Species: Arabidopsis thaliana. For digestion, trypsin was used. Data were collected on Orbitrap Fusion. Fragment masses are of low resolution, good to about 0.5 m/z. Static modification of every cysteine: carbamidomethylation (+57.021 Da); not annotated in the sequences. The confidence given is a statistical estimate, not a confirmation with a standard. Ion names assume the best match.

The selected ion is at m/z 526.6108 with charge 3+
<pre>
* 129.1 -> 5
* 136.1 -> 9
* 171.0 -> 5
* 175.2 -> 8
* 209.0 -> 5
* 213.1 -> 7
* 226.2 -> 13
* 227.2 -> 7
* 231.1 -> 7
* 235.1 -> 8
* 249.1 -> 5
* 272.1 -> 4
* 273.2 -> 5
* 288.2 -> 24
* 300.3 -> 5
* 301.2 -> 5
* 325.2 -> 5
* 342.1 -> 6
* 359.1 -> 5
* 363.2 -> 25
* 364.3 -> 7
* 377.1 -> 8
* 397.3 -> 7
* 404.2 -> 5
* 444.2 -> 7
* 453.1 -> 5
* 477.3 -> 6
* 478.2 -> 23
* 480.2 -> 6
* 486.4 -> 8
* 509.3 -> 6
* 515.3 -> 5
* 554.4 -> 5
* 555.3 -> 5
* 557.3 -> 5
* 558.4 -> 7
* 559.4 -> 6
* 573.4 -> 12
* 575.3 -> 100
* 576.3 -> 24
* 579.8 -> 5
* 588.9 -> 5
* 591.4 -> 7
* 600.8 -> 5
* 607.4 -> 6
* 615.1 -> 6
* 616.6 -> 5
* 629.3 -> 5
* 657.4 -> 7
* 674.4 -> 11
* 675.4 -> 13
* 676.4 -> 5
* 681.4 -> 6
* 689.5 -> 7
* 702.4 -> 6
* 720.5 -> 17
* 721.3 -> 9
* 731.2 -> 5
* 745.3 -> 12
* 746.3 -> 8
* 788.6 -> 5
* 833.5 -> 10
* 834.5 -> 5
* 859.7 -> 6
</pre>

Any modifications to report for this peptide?
No, nothing to report.

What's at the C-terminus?
Arginine, R.

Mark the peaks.
y1: 175.2
y3: 363.2
y4: 478.2
y5: 575.3
y6: 674.4
y7: 745.3
b2: 249.1
b6: 591.4
b7: 720.5
b8: 833.5
y5-H2O: 557.3
b2-H2O: 231.1
b6-H2O: 573.4
y5++ or b3-H2O: 288.2
y3 M+1: 364.3
y5 M+1: 576.3
b7 M+1: 721.3
b8 M+1: 834.5

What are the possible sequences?
FTGITAELAVPDSTR 0.99

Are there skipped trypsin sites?
None were missed.

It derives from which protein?
DEAD-box ATP-dependent RNA helicase 38 (RH38, Q93ZG7), residues 188 to 202 (shared; other genes: 3).

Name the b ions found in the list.
b2, b6, b7 and b8.